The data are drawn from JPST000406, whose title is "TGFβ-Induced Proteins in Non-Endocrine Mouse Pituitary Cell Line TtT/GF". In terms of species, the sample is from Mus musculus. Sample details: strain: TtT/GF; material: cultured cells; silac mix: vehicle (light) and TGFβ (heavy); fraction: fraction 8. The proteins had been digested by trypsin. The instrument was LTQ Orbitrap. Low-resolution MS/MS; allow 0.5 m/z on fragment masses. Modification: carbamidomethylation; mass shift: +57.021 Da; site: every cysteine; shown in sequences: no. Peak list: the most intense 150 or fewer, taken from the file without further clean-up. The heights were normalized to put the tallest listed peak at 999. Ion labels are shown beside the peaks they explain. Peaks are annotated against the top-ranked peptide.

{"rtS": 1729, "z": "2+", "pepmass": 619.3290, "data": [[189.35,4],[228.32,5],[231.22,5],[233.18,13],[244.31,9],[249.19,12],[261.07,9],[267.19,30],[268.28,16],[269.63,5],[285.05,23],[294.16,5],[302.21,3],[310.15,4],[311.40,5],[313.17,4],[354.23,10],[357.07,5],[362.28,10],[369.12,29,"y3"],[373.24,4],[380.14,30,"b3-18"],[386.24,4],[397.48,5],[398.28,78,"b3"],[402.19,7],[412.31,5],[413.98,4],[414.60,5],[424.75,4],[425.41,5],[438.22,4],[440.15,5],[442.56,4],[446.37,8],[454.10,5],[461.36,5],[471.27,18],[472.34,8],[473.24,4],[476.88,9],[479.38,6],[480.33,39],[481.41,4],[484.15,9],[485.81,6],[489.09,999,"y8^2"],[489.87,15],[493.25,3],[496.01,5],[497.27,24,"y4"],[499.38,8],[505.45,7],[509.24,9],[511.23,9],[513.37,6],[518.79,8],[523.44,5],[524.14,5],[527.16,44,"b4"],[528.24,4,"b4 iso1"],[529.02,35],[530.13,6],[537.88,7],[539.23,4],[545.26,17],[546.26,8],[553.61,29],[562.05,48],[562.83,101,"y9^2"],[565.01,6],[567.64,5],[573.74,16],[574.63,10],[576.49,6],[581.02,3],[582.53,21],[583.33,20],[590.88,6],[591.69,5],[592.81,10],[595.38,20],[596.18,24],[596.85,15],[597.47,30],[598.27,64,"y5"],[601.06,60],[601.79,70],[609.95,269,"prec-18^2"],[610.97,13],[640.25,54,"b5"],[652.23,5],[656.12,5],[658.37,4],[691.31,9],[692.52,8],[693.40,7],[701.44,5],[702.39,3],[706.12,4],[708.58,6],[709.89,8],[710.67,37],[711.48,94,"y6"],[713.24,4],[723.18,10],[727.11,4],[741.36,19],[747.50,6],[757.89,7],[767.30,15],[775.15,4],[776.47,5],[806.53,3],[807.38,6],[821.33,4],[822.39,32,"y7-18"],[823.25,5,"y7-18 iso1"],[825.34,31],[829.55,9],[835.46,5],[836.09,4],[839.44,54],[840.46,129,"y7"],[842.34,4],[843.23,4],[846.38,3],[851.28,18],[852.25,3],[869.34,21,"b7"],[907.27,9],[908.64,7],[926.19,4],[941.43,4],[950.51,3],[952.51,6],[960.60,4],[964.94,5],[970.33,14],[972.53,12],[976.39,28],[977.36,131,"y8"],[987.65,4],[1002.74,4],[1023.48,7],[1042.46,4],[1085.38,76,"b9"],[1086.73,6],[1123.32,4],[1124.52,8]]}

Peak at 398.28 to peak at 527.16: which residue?
For a gap of 128.88, the match is glutamate (E), with residue mass 129.04.

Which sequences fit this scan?
IFHELTQTDK[Label:13C(6)]
ID confidence: 0.99

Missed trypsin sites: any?
There are none.

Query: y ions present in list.
y3, y4, y5, y6, y7, y8 and y9.